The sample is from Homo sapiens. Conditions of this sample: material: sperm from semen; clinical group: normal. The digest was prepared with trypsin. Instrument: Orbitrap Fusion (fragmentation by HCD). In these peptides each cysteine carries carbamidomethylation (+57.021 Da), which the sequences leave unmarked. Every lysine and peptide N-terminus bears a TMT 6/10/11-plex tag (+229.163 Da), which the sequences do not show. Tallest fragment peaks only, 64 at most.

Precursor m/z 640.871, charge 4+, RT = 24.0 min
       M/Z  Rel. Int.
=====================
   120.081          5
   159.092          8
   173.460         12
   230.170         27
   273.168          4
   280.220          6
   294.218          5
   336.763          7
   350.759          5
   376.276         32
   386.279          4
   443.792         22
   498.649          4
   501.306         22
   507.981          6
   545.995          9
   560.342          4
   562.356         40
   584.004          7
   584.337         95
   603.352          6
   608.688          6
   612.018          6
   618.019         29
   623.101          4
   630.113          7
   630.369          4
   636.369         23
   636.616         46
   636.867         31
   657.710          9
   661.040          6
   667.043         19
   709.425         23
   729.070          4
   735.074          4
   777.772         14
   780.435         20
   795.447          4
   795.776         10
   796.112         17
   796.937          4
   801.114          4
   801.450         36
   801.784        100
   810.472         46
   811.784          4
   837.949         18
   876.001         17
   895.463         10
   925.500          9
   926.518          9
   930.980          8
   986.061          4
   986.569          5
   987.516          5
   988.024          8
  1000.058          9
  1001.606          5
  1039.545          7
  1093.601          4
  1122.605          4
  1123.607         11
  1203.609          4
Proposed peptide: KIADDKYNDTFWK
Reliability: confident
Cleavages seen: 11 of 12
Protein match: Endoplasmin (HSP90B1, P14625)
Protein positions: 474-486
Species: Homo sapiens
Order taken from the database: K6-Y7
What each peak is:
y(1): 376.276
y(2): 562.356
y(3): 709.425
y(4): 810.472
y(5): 925.500
y(6): 1039.545
y(8)^2: 780.435
y(9)^2: 837.949
y(10)^2: 895.463
y(11)^2: 930.980
y(12)^2: 987.516
b(1)^2: 294.218
b(2)^2: 350.759
b(3)^2: 386.279
b(4)^2: 443.792
b(5): 1001.606
b(5)^2: 501.306
b(7)^3: 507.981
b(8)^3: 545.995
b(9)^2: 876.001
b(9)^3: 584.337
b(10)^2: 926.518
b(10)^3: 618.019
b(11)^2: 1000.058
b(11)^3: 667.043
b(12)^3: 729.070
y(2)-NH3^2: 273.168
prec-H2O^4: 636.369
prec-NH3^4: 636.616
imm. F: 120.081
imm. W: 159.092
intact tag: 230.170
prec-NH3^4+i: 636.867
y(12)^2+i: 988.024